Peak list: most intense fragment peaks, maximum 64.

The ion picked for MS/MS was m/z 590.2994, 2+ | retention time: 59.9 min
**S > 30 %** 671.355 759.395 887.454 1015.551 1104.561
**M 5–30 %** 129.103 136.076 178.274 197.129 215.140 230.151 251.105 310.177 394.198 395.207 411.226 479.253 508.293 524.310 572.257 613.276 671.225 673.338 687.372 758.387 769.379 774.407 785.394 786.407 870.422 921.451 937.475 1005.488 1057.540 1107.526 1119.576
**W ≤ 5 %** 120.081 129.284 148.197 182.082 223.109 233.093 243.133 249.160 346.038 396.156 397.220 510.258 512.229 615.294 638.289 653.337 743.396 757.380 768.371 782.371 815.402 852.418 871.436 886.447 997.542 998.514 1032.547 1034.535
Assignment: EIYSYITKY
Confidence: 99%
PTMs: none
Formula: C57H82N10O17
Calculated monoisotopic mass: 1178.5859 Da
Explained intensity: 73%
Taxon: Homo sapiens
Order not fixed by the main ion series: none
Matched peaks: y(1) = 182.082, y(2) = 310.177, y(3) = 411.226, y(4) = 524.310, y(5) = 687.372, y(6) = 774.407, y(7) = 937.475, z(3) = 395.207, z(4) = 508.293, z(5) = 671.355, z(6) = 758.387, z(7) = 921.451, z(8) = 1034.535, b(2) = 243.133, b(6) = 769.379, b(7) = 870.422, b(8) = 998.514, c(4) = 510.258, c(6) = 786.407, c(7) = 887.454, c(8) = 1015.551, y(3)-17 = 394.198, y(6)-17 = 757.380, y(8)-18 = 1032.547, z(6)+1 = 759.395, b(5)-18 = 638.289, b(7)-18 = 852.418, c(6)-1 = 785.394, c(7)-1 = 886.447, a(2) = 215.140, int YS-28 = 223.109, int TK = 230.151, int YS-18 = 233.093, int YS = 251.105, imm(Y) = 136.076

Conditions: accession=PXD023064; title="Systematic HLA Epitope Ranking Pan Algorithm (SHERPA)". Sample from Homo sapiens. Protease treatment was omitted before the peptides were measured. Spectra from Orbitrap Fusion Lumos, fragmentation method EThcD.